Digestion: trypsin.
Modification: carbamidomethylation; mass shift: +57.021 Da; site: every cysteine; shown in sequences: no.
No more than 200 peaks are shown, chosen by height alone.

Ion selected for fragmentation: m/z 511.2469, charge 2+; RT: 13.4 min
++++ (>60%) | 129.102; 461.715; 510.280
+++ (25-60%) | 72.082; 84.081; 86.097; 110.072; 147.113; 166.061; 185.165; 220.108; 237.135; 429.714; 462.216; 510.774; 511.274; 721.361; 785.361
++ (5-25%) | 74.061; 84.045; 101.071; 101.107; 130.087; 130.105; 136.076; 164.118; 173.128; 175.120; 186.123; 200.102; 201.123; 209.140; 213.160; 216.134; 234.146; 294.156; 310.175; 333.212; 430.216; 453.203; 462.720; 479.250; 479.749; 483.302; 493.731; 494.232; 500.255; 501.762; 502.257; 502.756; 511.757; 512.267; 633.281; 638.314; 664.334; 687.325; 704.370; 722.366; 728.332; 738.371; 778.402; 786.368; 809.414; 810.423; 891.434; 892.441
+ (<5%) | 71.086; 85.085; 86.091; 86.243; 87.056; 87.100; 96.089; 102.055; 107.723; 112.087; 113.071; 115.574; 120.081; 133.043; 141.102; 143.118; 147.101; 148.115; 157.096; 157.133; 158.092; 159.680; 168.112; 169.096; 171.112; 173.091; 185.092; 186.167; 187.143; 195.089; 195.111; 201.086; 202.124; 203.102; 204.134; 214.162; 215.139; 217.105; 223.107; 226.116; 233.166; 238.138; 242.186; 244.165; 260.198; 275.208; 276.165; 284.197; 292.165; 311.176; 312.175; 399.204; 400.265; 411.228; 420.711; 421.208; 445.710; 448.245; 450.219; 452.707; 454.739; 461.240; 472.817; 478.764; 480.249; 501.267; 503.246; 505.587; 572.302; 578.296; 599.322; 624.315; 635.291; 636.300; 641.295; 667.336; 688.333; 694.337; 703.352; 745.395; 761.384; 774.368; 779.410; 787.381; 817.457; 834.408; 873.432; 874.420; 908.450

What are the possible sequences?
VHGSAM(+15.99)FTR, probability 0.85

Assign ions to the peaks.
imm V = 72.082, imm T = 74.061, imm H = 110.072, imm R-NH3 = 112.087, imm F = 120.081, y1-NH3+ = 158.092, y1+ = 175.120, a2+ = 209.140, b2+ = 237.135, b2+ M+1 = 238.138, y2+ = 276.165, b3+ = 294.156, y8-CH4SO++ = 429.714, y8-CH4SO++ M+1 = 430.216, y8-H2O++ = 452.707, y8-NH3++ = 453.203, y8++ = 461.715, y8++ M+1 = 462.216, y8++ M+2 = 462.720, prec-CH4SO++ = 479.250, prec-CH4SO++ M+1 = 479.749, prec-CH4SO++ M+2 = 480.249, y7-CH4SO+ = 721.361, y7-CH4SO+ M+1 = 722.366, y6+ = 728.332, y7+ = 785.361, y7+ M+1 = 786.368

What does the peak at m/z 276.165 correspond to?
The annotation at m/z 276.165 is y2+, which stands for the last 2 residues (TR), charge 1+.

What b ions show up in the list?
b2 and b3.

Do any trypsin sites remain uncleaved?
Count: 0.